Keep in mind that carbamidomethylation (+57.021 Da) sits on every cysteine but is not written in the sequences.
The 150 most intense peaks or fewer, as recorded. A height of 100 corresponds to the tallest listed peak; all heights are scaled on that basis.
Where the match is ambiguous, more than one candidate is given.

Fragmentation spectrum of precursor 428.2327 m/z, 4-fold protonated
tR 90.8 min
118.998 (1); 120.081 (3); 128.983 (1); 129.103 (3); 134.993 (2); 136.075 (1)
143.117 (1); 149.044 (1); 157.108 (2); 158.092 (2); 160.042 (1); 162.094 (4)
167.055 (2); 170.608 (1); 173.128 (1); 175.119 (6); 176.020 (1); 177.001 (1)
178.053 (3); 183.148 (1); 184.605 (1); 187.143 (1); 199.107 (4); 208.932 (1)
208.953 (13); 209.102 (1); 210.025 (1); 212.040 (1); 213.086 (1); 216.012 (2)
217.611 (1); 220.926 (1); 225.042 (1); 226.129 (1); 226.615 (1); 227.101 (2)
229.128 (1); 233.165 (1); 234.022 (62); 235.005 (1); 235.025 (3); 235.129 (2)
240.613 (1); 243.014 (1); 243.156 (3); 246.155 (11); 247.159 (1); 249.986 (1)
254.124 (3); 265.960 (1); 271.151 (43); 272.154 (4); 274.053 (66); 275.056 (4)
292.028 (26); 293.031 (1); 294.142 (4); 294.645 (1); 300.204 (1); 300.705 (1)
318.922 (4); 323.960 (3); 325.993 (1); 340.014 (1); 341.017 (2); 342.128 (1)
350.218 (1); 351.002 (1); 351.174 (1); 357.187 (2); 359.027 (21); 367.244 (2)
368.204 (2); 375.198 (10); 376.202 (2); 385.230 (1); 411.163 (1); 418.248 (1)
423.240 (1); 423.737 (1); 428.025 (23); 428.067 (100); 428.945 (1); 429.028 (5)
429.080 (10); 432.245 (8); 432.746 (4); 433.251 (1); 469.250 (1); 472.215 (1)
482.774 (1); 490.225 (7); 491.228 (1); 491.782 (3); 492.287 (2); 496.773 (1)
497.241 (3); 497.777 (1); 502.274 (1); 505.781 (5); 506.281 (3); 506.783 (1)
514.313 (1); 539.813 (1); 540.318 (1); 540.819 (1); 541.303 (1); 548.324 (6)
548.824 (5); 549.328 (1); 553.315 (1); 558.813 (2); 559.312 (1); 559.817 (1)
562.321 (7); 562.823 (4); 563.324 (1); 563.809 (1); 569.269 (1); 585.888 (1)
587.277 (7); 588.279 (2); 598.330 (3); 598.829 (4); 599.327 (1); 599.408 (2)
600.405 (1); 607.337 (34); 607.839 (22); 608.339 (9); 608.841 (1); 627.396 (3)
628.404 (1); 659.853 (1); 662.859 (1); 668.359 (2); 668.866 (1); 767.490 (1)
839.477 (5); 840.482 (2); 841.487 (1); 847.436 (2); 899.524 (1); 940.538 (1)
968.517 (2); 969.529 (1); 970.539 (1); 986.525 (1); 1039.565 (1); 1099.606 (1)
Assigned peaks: 120.08 is imm F; 157.11 is y1-H2O; 158.09 is y1-NH3; 175.12 is y1; 184.61 is b3 2+; 229.13 is y2-NH3; 240.61 is b4-NH3 2+; 243.16 is a2; 246.16 is y2; 247.16 is y2 M+1; 254.12 is b2-NH3; 271.15 is b2; 272.15 is b2 M+1; 294.14 is y5 2+; 294.65 is y5 2+ M+1; 342.13 is internal-PDE; 351.17 is b3-NH3; 357.19 is y3-H2O; 367.24 is internal-PLR; 368.20 is b3; 375.20 is y3; 376.20 is y3 M+1; 423.24 is b7-H2O 2+; 432.25 is b7 2+; 432.75 is b7 2+ M+1; 433.25 is b7 2+ M+2; 469.25 is a4; 472.22 is y4-H2O; 490.23 is y4; 491.23 is y4 M+1; 496.77 is b8-H2O 2+; 497.24 is b4; 505.78 is b8 2+; 506.28 is b8 2+ M+1; 506.78 is b8 2+ M+2; 514.31 is internal-PLRF; 553.32 is b9-H2O 2+; 558.81 is y9 2+; 559.31 is y9 2+ M+1; 559.82 is y9 2+ M+2; 562.32 is b9 2+; 562.82 is b9 2+ M+1; 563.32 is b9 2+ M+2; 569.27 is y5-H2O; 587.28 is y5; 588.28 is y5 M+1; 598.33 is y10-H2O 2+; 598.83 is y10-NH3 2+; 599.33 is y10-NH3 2+ M+1; 607.34 is y10 2+; 607.84 is y10 2+ M+1; 608.34 is y10 2+ M+2; 608.84 is y10 2+ M+3; 627.40 is internal-PLRFL; 628.40 is internal-PLRFL M+1; 659.85 is b11-NH3 2+; 662.86 is y11-H2O 2+; 668.36 is b11 2+; 668.87 is b11 2+ M+1; 847.44 is y7
Sequence: RNPEPLRFLPDEAR
P(correct): 0.99
Close rivals: n/a
Modified residues: none
Monoisotopic mass: 1708.9009 Da
Explained intensity: 37%
Backbone bonds with an ion: 11 of 13
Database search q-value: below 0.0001
Observed mass: 1708.902 Da

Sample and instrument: Species in the dataset: Homo sapiens and Mus musculus. The protein sample was treated with trypsin for digestion. Acquisition was done on Q Exactive.